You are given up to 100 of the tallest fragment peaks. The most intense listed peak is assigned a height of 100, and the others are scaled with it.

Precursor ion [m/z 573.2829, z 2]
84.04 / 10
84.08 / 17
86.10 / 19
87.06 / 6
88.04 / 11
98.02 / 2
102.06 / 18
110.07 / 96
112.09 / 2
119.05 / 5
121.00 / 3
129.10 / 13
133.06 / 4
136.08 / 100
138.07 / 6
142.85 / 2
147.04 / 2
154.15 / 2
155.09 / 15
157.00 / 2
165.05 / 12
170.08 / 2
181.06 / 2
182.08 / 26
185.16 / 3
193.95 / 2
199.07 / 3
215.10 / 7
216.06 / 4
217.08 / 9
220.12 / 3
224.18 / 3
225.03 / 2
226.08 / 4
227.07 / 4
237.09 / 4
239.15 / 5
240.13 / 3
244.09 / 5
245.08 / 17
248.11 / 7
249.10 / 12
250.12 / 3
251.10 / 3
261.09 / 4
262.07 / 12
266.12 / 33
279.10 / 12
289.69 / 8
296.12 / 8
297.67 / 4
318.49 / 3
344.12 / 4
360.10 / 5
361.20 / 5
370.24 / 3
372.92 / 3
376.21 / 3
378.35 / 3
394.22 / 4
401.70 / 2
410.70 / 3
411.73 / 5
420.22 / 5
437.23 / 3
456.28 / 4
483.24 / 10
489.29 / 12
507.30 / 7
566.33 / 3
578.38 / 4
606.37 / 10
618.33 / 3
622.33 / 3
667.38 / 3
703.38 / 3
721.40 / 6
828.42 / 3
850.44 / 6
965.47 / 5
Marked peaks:
84.04  E-H2O immonium
84.08  K-NH3 immonium
86.10  L/I immonium
87.06  N immonium
88.04  D immonium
102.06  E immonium
110.07  H immonium
136.08  Y immonium
182.08  y1
215.10  int VD
217.08  int DE-CO
226.08  int EN-H2O
227.07  int DE-H2O
244.09  int EN
245.08  int DE
248.11  b2-H2O
249.10  b2-NH3
266.12  b2
279.10  y2-NH3
296.12  y2
361.20  b6(2+)
370.24  int QKL
376.21  b3-H2O
394.22  b3
456.28  int KLVD
489.29  b4-H2O
507.30  b4
578.38  a5
606.37  b5
703.38  b6-H2O
721.40  b6
850.44  b7
Candidate peptides:
  HQKLVDENY	almost certain, 99%
Modifications: none; Formula: C50H76N14O17; Mass error: -0.0 ppm; Intensity explained: 70%; Bonds covered: 7 of 8; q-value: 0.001; Protein: Meiosis-specific nuclear structural protein 1 (MNS1, Q8NEH6); Organism: Homo sapiens; Neutral mass: 1144.551 Da

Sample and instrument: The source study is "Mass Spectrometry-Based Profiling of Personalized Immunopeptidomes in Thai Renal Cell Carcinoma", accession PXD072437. Sample source (organism): Homo sapiens. Experimental condition: material: kidney tumour tissue; clinical group: renal cell carcinoma; extract: HLA class I immunopeptides (W6/32 immunoprecipitation); fraction: 11. Prep note: protease digestion skipped. Spectra were acquired on Q Exactive HF.